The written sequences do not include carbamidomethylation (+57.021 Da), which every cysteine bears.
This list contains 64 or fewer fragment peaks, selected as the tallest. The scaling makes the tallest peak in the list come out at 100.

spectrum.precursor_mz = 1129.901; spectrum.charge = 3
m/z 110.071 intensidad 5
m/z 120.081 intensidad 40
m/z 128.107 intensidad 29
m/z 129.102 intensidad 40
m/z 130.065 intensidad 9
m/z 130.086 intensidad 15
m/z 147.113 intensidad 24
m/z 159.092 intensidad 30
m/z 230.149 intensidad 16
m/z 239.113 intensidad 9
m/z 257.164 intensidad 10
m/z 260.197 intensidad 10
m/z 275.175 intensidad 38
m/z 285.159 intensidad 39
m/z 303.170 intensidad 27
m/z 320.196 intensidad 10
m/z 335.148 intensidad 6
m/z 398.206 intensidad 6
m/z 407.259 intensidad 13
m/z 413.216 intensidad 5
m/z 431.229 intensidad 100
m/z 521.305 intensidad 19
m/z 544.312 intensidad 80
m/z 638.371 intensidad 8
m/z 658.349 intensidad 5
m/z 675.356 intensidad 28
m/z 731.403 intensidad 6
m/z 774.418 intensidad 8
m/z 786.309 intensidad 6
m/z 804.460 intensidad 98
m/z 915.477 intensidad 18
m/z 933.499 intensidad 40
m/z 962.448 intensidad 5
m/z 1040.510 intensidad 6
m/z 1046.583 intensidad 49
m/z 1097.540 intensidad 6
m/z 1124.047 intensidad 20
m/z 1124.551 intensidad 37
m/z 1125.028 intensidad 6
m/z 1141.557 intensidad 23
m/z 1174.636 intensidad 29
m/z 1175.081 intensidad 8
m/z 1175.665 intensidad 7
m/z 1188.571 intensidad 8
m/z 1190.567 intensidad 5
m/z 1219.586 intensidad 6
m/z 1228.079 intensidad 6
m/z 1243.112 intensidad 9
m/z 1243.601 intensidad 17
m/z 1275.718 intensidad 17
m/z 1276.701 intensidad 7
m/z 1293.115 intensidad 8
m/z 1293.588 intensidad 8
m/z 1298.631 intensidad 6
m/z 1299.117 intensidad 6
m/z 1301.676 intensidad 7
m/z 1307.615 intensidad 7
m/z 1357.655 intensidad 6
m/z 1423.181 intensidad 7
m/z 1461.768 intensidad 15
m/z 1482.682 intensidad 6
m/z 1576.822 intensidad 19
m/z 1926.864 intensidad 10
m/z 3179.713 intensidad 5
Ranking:
1) (ac)-LFQLMVEHTPDEESIDWTKIEPSVNFLK | 80%
2) anything else | 20%
Observed mass: 3386.681 Da
Ions assigned:
y1	147.11
y2	260.20
y3	407.26
y4	521.31
y7	804.46
y8	933.50
y9	1046.58
y11	1275.72
y11^2	638.37
y12^2	731.40
y13	1576.82
y19^2	1124.05
y21^2	1243.11
y22^2	1307.62
b2	303.17
b3	431.23
b4	544.31
b5	675.36
b6	774.42
b8	1040.51
b9	1141.56
b12	1482.68
b16	1926.86
b20^2	1228.08
y1-H2O	129.10
y1-NH3	130.09
y8-H2O	915.48
y22-H2O^2	1298.63
y22-NH3^2	1299.12
b2-H2O	285.16
b3-H2O	413.22
b9-NH3	1124.55
b20-NH3^2	1219.59
a1	128.11
a2	275.18
internal-TK	230.15
internal-HT	239.11
internal-PSVNFL	658.35
H immonium	110.07
F immonium	120.08
W immonium	159.09

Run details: The sample is from Homo sapiens. Sample conditions: run type: fraction series; material: kidney cortex biopsy, pooled; fraction: gel slice 16. Proteolytic enzyme: trypsin. Instrument for these spectra: Q Exactive HF.